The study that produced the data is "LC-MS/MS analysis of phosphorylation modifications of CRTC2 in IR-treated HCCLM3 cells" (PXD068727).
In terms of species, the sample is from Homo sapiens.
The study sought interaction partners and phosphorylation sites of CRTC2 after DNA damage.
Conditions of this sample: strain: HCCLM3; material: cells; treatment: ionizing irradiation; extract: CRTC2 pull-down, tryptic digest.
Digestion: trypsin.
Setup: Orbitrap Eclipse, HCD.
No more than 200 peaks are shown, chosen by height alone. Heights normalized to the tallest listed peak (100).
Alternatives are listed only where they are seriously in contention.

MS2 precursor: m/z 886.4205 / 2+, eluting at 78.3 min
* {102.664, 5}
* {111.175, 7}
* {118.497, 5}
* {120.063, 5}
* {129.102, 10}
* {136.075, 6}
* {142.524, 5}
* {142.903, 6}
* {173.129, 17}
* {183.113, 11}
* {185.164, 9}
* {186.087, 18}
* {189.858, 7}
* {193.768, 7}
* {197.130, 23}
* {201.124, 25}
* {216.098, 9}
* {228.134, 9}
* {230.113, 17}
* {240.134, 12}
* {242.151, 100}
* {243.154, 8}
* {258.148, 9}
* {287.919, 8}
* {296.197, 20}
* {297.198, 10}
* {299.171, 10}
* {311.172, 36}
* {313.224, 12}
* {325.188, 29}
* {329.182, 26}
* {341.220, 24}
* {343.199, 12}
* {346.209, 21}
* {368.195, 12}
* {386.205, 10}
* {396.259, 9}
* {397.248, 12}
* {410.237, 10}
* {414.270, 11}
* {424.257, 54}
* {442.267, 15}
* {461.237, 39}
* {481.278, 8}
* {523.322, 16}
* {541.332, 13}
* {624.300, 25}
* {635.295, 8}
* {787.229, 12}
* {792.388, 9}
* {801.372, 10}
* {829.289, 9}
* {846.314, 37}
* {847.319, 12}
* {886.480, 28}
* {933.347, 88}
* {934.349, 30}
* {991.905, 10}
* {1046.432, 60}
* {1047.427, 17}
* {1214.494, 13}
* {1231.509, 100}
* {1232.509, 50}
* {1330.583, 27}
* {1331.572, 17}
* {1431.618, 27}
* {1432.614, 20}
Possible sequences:
* GALVTVGQLSC(cys)YDQAK, 90%
Molecular formula: C74H122N20O26S2 | Calculated monoisotopic mass: 1770.8281 Da | Intensity explained: 70% | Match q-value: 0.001 | Precursor neutral mass: 1770.826 Da
Explained peaks: y1-H2O 129.10; Y immonium 136.08; GQ internal 186.09; y2-NH3 201.12; TVG-H2O internal 240.13; b3 242.15; b3 iso1 243.15; TVG internal 258.15; GQL internal 299.17; a4 313.22; y3-NH3 329.18; b4 341.22; y3 346.21; TVGQ internal 386.21; a5 414.27; b5-H2O 424.26; b5 442.27; y4 461.24; b6-H2O 523.32; b6 541.33; y5 624.30; y6-NH3 829.29; y6 846.31; y6 iso1 847.32; y7 933.35; y7 iso1 934.35; y8 1046.43; y8 iso1 1047.43; y10-NH3 1214.49; y10 1231.51; y10 iso1 1232.51; y11 1330.58; y12 1431.62; y12 iso1 1432.61